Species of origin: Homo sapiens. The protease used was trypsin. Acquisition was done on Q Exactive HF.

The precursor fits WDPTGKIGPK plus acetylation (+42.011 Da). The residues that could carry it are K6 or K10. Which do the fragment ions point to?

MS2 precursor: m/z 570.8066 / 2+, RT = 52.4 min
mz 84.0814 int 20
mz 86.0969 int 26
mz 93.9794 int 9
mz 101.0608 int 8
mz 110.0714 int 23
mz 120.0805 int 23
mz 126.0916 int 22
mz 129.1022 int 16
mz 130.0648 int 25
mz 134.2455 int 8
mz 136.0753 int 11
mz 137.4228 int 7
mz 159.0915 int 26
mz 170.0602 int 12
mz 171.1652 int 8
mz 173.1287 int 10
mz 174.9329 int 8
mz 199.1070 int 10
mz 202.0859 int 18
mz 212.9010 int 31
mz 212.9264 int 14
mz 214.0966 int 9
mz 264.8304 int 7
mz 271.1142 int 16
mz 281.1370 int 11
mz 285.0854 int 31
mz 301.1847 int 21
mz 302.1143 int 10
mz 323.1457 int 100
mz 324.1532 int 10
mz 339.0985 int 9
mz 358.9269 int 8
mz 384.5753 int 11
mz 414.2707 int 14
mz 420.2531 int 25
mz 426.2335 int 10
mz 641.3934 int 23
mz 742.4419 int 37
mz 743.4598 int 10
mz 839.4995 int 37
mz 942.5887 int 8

The location is K6: WDPTGK[Acetyl]IGPK. The site that agrees with y3 at 301.1847 and y4 at 414.2707 is K6 and not K10.

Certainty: 0.99
Explained peaks: imm K-NH3 at 84.08, imm L/I at 86.10, imm K(ac)-NH3 at 126.09, y1-H2O at 129.10, imm W at 159.09, y3 at 301.18, b2 at 302.11, y4 at 414.27, y8(2+) at 420.25, internal PTGK[Acetyl] at 426.23, y6 at 641.39, y7 at 742.44, y8 at 839.50